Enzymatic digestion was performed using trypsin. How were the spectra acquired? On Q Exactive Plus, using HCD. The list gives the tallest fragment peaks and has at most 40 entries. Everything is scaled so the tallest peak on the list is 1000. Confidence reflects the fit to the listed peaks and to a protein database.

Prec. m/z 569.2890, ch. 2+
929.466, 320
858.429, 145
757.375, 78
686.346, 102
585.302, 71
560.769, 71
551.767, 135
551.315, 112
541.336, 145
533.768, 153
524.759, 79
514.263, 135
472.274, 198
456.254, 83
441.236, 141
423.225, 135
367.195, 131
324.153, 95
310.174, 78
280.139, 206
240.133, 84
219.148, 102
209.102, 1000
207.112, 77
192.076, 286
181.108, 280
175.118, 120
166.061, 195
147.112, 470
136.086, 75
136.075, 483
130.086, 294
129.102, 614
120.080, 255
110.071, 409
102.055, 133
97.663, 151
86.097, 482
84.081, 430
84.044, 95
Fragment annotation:
- 147.112: y1
- 310.174: y2
- 367.195: y3
- 514.263: y4
- 585.302: y5
- 686.346: y6
- 858.429: y8
- 929.466: y9
- 533.768: y10²⁺
- 209.102: b2
- 280.139: b3
- 129.102: y1-H2O
- 130.086: y1-NH3
- 524.759: y10-H2O²⁺
- 181.108: a2
- 560.769: p-NH3²⁺
- 84.081: imm(K-NH3)
- 110.071: imm(H)
- 120.080: imm(F)
- 136.075: imm(Y)
Sequences that fit:
1. AHATATAFGYK - 0.99
Molecular formula: C52H76N14O15 | Calculated mass: 1136.5615 Da | Precursor error: +1.7 ppm | Intensity explained: 66% | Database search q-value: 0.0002 | Order not shown by the fragments: T4-A5